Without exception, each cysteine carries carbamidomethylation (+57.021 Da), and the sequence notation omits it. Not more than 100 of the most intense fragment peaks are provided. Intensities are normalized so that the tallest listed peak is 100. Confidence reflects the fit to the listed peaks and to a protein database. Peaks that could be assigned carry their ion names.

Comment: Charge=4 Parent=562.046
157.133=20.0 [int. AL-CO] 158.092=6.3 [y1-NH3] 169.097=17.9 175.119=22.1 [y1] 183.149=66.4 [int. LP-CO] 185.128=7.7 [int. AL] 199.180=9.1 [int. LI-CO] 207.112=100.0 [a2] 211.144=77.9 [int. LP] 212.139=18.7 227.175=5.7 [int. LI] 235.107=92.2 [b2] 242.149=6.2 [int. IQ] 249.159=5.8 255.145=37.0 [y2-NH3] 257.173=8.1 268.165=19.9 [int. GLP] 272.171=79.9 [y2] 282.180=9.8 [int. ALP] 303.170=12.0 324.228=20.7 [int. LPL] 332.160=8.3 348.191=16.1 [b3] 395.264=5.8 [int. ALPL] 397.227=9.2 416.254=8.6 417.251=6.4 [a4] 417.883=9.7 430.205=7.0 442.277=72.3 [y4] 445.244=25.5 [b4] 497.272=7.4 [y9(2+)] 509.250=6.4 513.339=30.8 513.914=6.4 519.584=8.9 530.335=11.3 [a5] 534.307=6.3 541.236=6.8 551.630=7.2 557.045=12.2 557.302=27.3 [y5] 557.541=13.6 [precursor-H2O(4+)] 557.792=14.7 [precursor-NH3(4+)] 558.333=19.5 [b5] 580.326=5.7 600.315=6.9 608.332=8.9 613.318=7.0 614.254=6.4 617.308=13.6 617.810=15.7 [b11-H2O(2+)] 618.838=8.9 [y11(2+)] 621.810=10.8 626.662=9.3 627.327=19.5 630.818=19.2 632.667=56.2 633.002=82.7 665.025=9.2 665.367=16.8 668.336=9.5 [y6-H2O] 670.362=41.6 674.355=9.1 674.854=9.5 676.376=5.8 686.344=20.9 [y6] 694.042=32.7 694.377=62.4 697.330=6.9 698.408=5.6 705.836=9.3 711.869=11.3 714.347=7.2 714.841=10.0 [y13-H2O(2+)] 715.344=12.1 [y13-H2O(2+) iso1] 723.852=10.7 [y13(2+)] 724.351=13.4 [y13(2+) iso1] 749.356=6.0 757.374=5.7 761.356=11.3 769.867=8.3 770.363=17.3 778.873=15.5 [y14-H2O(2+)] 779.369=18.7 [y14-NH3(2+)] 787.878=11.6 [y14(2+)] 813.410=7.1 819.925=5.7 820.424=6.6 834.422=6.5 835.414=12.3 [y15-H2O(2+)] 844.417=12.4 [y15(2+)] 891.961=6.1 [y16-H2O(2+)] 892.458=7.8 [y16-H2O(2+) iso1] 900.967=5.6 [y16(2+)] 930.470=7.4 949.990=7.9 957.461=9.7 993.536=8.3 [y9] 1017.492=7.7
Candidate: YALPLIQGESRPPIEDGLPR + an aluminium ion in place of three protons (+23.958 Da) (site open)
Confidence in the match: 0.90
Species: Acetivibrio thermocellus

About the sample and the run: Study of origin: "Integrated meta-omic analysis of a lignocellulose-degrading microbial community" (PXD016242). Recorded for this sample: organism: SEM1b microbial consortium (Ruminiclostridium thermocellum, Coprothermobacter proteolyticus, Methanothermobacter thermautotrophicus and others); material: cells from culture; medium: spruce cellulose medium; time: 18 h. enzyme=trypsin. For these measurements the instrument was Q Exactive and fragmentation was done by HCD.